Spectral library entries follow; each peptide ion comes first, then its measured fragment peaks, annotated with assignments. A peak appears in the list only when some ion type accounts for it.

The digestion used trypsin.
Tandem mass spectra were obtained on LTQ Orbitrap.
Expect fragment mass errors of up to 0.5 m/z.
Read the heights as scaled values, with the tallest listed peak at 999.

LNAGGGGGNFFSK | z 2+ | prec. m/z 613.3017
228.16	80	b2
234.21	55	y2
356.36	46	b4
381.29	80	y3
453.33	44	b6-NH3
499.77	175	y11++
527.46	47	b7
604.23	999	precursor-H2O++
756.30	91	y7
813.56	81	y8
828.50	42	b10-NH3
845.46	33	b10
927.48	265	y10
992.55	51	b11
998.51	380	y11
ID confidence: 99%